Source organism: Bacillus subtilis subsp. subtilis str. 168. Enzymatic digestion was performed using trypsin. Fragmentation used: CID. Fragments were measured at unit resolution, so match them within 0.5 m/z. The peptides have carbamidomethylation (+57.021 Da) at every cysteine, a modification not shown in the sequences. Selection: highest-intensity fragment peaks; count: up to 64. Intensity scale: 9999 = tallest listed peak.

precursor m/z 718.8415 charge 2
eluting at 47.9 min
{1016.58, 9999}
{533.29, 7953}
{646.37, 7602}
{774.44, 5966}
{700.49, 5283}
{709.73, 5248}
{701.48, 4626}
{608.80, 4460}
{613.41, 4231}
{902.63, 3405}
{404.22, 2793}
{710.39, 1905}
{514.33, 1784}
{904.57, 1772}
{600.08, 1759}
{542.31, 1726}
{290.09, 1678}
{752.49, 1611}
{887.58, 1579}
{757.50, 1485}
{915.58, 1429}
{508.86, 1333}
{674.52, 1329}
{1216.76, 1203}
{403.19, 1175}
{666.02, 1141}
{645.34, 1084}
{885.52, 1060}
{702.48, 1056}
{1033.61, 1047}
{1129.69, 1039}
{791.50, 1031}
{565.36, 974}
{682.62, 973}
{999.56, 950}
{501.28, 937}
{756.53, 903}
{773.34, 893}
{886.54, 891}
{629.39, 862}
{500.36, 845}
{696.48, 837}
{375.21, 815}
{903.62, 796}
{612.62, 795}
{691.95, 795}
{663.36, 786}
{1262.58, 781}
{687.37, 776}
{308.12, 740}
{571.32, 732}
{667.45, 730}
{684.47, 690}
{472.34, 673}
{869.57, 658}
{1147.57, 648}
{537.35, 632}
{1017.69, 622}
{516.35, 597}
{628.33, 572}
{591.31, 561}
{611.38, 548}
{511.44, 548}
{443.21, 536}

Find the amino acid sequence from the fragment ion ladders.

Charge 2+ and m/z 718.8415 put the neutral mass of the precursor at 1435.668 Da.

y-ion ladder, read starting at the C-terminus, from H2O plus a proton (19.018):
y? 404.22: +385.20 = an unread stretch
y? 533.29: +129.07 = E
y? 646.37: +113.08 = L/I
y? 774.44: +128.07 = K/Q
y? 902.63: +128.19 = K/Q
y? 1016.58: +113.95 = N
y? 1129.69: +113.11 = L/I
y? 1216.76: +87.07 = S
Gap from the last y ion to MH+: 219.92 = perhaps G + Y (order unknown)

The b ladder begins at 1.007 (a proton) and is read from the N-terminus:
b? 308.12: +307.11 = perhaps C(+57.02) + F, or C(+57.02) + M(+15.99) (order unknown)
b? 663.36: +355.24 = an unread stretch
b? 791.50: +128.14 = K/Q
b? 904.57: +113.07 = L/I
b? 1033.61: +129.04 = E
b? 1147.57: +113.96 = N
b? 1262.58: +115.01 = D
Remainder from the last b ion to MH+ minus water: 156.09 = R

Reading, N- to C-terminus: [219.92]SLN(K/Q)(K/Q)LENDR (unresolved stretches are given as masses). Mass does not tell L from I, so L stands for either.

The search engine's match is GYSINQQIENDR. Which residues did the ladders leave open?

GY weighs 220.085, for the gap of 219.92.
Peptide mass: 1435.669 Da (calculated).

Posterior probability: 0.99
Fragment ions: b3-H2O or y2 290.09; b3 308.12; b4-H2O 403.19; y3 404.22; y8²⁺ 508.86; y4-NH3 516.35; y4 533.29; y9²⁺ 565.36; y10²⁺ 608.80; y5-H2O 628.33; y5-NH3 629.39; b6-H2O 645.34; y5 646.37; b6 663.36; precursor-H2O²⁺ 709.73; y6-NH3 757.50; b7-H2O 773.34; y6 774.44; b7 791.50; y7-NH3 885.52; b8-NH3 887.58; y7 902.63; y7 13C 903.62; b8 904.57; y8-NH3 999.56; y8 1016.58; y8 13C 1017.69; b9 1033.61; y9 1129.69; b10 1147.57; y10 1216.76; b11 1262.58